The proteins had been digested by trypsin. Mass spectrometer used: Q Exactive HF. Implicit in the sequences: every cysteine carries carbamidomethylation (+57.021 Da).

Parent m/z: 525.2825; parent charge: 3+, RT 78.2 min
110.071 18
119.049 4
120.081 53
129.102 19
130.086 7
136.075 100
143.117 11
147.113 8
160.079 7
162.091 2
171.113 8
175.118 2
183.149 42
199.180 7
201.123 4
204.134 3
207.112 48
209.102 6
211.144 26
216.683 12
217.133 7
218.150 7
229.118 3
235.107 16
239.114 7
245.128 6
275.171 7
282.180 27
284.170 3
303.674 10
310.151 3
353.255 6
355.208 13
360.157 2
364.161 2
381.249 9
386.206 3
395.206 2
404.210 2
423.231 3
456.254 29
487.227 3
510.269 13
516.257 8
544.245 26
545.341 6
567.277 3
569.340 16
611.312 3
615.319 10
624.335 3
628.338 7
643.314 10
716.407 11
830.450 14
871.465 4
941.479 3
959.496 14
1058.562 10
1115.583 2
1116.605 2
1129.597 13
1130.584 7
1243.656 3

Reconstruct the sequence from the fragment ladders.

The 3+ precursor ion, m/z 525.2825, has neutral mass 1572.826 Da.

y series, read from the C-terminus, starting from water plus a proton (19.018):
y1 147.113: +128.095 = K
y2 218.150: +71.037 = A
y3 355.208: +137.058 = H
y4 456.254: +101.046 = T
y5 569.340: +113.086 = L/I
y6 716.407: +147.067 = F
y7 830.450: +114.043 = N
y8 959.496: +129.046 = E
y9 1058.562: +99.066 = V
y10 1129.597: +71.035 = A
Mass difference, last y ion to MH+: 444.24 = a stretch of undetermined residues

Together the steps give <gap 444.24>AVENFLTHAK, with each open stretch written as its mass. Read L as L or I.

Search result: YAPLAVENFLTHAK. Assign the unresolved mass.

YAPL accounts for the 444.24 gap (calc. 444.237).
The whole peptide comes to 1572.830 Da, against 1572.826 measured.

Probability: 99%
What each peak is:
immonium H: 110.07
immonium F: 120.08
y1-H2O: 129.10
y1-NH3: 130.09
immonium Y: 136.08
int. AV-CO: 143.12
y1: 147.11
int. AV: 171.11
int. PL-CO: 183.15
y2-NH3: 201.12
a2: 207.11
int. HA: 209.10
int. PL: 211.14
y2: 218.15
int. VE: 229.12
b2: 235.11
int. TH: 239.11
int. APL: 282.18
int. THA: 310.15
y3: 355.21
int. PLAV: 381.25
int. LTHA: 423.23
y4: 456.25
y5: 569.34
int. PLAVEN: 624.34
y6: 716.41
y7: 830.45
y8-H2O: 941.48
y8: 959.50
y9: 1058.56
y10: 1129.60
Probable second peptide in the scan: RSENGVIIDPFFLTPEHK/4 at m/z 525.53, with y2 284.17, b4 487.23, y4 510.27, b5 544.25, y5 611.31, b6 643.31, y7 871.47, y9 1115.58